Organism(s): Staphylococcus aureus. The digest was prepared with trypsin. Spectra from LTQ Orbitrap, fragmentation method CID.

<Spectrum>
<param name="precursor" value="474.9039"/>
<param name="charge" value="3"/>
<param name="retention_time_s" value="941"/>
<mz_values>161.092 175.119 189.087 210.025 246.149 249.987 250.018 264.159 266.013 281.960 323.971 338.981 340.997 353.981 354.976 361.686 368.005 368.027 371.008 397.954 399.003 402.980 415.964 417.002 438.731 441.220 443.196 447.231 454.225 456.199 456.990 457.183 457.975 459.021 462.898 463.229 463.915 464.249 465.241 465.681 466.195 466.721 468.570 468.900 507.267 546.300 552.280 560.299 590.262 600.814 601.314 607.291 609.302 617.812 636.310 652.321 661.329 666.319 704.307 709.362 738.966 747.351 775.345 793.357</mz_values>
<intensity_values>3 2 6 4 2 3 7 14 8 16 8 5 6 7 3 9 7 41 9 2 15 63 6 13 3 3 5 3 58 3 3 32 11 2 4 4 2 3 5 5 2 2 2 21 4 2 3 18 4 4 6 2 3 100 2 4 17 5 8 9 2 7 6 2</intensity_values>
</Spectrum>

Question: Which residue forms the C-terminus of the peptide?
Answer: The residue is lysine (K).

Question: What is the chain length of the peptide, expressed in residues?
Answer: A total of 13 residues.

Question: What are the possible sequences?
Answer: TSDSRPNLSGNFK (prob. 98%)

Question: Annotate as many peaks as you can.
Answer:
  465.241 y4
  552.280 y5
  438.731 y8++
  560.299 y10++
  617.812 y11++
  661.329 y12++
  441.220 y12+++
  189.087 b2
  609.302 y11-NH3++
  652.321 y12-H2O++
  161.092 a2
  468.900 precursor-H2O+++